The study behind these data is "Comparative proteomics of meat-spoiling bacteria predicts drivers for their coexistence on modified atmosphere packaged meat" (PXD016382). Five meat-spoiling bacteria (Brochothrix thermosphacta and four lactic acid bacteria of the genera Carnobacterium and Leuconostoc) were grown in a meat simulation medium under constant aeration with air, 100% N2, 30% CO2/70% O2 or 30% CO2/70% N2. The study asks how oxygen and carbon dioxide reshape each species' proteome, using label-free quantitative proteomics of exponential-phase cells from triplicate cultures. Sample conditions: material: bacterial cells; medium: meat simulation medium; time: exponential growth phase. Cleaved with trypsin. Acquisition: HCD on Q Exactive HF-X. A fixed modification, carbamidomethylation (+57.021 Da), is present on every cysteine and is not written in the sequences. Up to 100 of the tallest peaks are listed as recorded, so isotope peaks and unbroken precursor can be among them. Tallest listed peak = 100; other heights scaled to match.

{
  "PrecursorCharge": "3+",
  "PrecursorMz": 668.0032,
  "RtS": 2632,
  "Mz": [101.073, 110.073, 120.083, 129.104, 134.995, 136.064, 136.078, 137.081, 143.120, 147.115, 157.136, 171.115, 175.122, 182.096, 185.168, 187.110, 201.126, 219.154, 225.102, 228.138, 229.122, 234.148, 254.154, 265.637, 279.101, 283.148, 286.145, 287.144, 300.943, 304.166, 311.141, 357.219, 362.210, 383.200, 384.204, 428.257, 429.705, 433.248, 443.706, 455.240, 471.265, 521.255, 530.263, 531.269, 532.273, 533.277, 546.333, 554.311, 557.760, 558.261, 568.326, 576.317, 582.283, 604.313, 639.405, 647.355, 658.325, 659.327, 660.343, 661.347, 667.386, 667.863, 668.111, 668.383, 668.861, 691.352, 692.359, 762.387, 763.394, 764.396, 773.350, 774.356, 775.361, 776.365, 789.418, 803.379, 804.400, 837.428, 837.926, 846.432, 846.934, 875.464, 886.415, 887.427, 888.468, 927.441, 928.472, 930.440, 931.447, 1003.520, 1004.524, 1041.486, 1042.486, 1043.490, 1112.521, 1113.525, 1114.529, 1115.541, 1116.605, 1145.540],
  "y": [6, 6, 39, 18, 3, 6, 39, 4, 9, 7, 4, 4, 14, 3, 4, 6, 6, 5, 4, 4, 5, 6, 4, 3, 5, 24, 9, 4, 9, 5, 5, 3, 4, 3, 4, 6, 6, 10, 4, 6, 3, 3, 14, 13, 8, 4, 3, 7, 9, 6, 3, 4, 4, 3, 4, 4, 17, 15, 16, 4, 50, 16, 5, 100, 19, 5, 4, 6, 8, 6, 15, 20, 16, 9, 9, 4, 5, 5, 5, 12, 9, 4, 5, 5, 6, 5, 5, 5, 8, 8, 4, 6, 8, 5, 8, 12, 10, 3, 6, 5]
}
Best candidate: FYN[Deamidated]HSHVIDVENIAQSK
How sure: 0.95
Precursor mass error: +14.3 ppm
Intensity explained: 27%
Backbone bonds with an ion: 10 of 16
Organism: Brochothrix thermosphacta
Peak annotations:
y1 +K	147.115
y2 +S	234.148
y3 +Q	362.210
y4 +A	433.248
y5 +I	546.333
y7 +EN	789.418
y9 +DV	1003.520
y10 +I	1116.605
y15^2+	846.432
b2 +FY	311.141
b7^2+	443.706
b9^2+ +ID	557.760
y1-18	129.104
y15-18^2+	837.428
a2	283.148
imm(Q)	101.073
imm(H)	110.073
imm(F)	120.083
imm(Y)	136.078
imm(Y) isotope	137.081
b9^2+ isotope	558.261
y15-18^2+ isotope	837.926
y15^2+ isotope	846.934
y9 isotope	1004.524